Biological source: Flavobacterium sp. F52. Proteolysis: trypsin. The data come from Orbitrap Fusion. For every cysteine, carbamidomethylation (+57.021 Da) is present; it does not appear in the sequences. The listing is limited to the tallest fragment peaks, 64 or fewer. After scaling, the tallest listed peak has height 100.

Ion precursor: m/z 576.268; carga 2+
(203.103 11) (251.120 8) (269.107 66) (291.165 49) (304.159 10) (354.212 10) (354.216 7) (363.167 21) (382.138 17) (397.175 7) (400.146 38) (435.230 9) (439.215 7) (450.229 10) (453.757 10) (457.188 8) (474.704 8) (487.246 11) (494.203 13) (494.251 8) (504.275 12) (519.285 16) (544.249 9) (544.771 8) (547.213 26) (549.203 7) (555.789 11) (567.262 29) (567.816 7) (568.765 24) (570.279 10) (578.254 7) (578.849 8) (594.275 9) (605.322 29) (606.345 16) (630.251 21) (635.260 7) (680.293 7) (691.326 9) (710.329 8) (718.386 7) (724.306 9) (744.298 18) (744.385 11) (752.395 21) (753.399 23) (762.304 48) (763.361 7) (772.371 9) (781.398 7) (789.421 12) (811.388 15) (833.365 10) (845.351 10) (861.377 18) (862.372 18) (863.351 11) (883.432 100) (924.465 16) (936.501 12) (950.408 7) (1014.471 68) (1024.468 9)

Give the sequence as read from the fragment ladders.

Charge 2+ and m/z 576.268 put the neutral mass of the precursor at 1150.521 Da.

y series | from C-terminus | start H2O + H+ (19.018):
y(n) 291.165: +272.147 = a gap that this step does not resolve
y(n) 504.275: +213.110 = a gap, perhaps G + R, or N + V
y(n) 605.322: +101.047 = T
y(n) 752.395: +147.073 = F
y(n) 883.432: +131.037 = M
y(n) 1014.471: +131.039 = M
Intact peptide (MH+) less the final y ion: 137.06 = H

From the N-terminus, the b series, with one proton (1.007) as its origin:
b2 269.107: +268.100 = a gap, perhaps H + M
b3 400.146: +131.039 = M
b4 547.213: +147.067 = F
b6 762.304: +215.091 = a gap, perhaps N + T, or Q + S
b7 861.377: +99.073 = V
From the final b ion to the whole peptide (MH+ minus water): 272.14 = a gap that this step does not resolve

b 762.304 plus y 504.275 differs from the neutral mass plus two protons by 114.04 = N

So far the sequence reads HMMFTNV[272.147], with masses in place of the unread parts.

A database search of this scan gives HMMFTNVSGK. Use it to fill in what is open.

SGK weighs 272.148, for the gap of 272.147.
The whole peptide comes to 1150.526 Da, against 1150.521 measured.

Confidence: 99%
Peak assignments: b2 at 269.107, y3 at 291.165, FTN internal at 363.167, b3-H2O at 382.138, b3 at 400.146, b8^2 at 474.704, y5-NH3 at 487.246, b9-H2O^2 at 494.203, y5 at 504.275, b4 at 547.213, parent-H2O^2 at 567.262, y6 at 605.322, b5-H2O at 630.251, b6-H2O at 744.298, y7 at 752.395, b6 at 762.304, b7 at 861.377, y8 at 883.432, y9 at 1014.471